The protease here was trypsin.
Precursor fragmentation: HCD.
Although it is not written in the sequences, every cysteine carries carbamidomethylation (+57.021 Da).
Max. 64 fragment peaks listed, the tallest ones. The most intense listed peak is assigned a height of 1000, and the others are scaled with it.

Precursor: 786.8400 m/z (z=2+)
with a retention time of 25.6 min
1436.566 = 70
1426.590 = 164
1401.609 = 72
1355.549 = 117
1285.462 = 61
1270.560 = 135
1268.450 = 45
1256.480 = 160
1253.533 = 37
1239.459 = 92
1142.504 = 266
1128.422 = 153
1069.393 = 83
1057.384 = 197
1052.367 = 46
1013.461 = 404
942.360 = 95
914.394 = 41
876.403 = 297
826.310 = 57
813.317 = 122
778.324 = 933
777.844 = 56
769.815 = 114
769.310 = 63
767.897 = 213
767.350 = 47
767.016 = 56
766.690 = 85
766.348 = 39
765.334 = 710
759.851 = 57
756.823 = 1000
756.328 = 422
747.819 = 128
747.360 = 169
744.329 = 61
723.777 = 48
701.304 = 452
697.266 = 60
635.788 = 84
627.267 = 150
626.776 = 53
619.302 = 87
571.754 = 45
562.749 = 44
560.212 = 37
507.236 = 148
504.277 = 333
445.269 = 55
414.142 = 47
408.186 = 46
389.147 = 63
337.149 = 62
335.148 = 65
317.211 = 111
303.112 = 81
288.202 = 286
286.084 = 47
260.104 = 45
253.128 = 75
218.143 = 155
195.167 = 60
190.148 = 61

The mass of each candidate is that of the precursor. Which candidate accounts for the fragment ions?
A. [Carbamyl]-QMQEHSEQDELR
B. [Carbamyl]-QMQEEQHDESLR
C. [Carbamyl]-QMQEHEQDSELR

Candidate C.

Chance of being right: 99%
Peaks accounted for: precursor-17(2+) at 778.32 | y11(2+) at 701.30 | y8 at 1013.46 | y4 at 504.28 | y7 at 876.40 | y2 at 288.20 | y9 at 1142.50 | y6 at 747.36 | y10-17(2+) at 627.27 | y8(2+) at 507.24 | y10 at 1270.56 | y5 at 619.30 | y10(2+) at 635.79 | b8 at 1069.39 | b2 at 303.11 | y11 at 1401.61 | int(MQE) at 389.15 | b10 at 1285.46 | b5 at 697.27 | b6 at 826.31 | y10-18(2+) at 626.78 | b2-17 at 286.08 | b3-17 at 414.14 | b8-17 at 1052.37 | y9(2+) at 571.75 | b10-17 at 1268.45 | int(MQ) at 260.10 | y9-18(2+) at 562.75 | y10-17 at 1253.53 | b4 at 560.21